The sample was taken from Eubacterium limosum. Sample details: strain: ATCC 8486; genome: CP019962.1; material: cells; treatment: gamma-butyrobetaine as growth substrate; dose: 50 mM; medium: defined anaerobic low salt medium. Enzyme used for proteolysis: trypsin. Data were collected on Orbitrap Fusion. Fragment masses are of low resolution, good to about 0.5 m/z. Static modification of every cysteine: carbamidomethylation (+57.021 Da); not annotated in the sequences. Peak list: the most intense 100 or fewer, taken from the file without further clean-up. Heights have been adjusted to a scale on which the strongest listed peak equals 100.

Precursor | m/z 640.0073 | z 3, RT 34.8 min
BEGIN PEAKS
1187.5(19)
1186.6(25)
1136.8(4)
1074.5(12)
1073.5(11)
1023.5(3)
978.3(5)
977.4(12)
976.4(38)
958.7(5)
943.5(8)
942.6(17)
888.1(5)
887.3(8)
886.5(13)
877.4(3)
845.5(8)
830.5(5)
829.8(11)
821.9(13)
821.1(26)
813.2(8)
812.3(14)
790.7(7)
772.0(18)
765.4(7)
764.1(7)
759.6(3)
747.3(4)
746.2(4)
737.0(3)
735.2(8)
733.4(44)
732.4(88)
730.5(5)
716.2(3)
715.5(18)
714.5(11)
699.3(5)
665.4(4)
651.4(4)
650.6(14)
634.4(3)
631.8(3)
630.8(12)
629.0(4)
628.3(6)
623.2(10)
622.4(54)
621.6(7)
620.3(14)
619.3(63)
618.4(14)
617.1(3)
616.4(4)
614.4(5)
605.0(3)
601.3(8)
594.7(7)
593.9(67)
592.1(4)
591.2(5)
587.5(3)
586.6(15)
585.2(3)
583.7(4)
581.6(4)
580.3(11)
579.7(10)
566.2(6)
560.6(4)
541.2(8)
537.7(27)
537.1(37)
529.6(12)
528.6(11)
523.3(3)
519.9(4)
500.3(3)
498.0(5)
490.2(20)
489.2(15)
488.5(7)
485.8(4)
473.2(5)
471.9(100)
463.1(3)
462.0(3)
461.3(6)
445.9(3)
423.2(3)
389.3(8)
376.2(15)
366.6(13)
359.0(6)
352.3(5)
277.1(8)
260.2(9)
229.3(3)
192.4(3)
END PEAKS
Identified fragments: 260.2 -> y(2), 277.1 -> b(2), 366.6 -> y(6)++, 376.2 -> b(3), 389.3 -> y(3), 471.9 -> y(8)++, 473.2 -> y(4)-NH3, 489.2 -> b(4) or b(8)++, 490.2 -> y(4), 529.6 -> y(9)++, 537.1 -> b(9)++, 586.6 -> y(10)++, 593.9 -> b(10)++, 601.3 -> y(5)-H2O, 618.4 -> b(5), 619.3 -> y(5), 620.3 -> y(5) isotope, 650.6 -> b(11)++ or y(11)++, 715.5 -> y(12)++, 732.4 -> y(6), 733.4 -> y(6) isotope, 747.3 -> b(6), 765.4 -> b(13)++, 772.0 -> y(13)++, 829.8 -> b(14)++, 845.5 -> y(7), 886.5 -> b(15)++, 942.6 -> y(8), 943.5 -> y(8) isotope, 976.4 -> b(8), 977.4 -> b(8) isotope, 1073.5 -> b(9), 1186.6 -> b(10), 1187.5 -> b(10) isotope
Proposed peptide: IYVLEENDPILETEIK, probability 0.99
Formula: C87H140N18O30; Precursor mass error: +0.9 ppm; Backbone bonds with an ion: 14 of 15; Stretches of unproven order: I1-Y2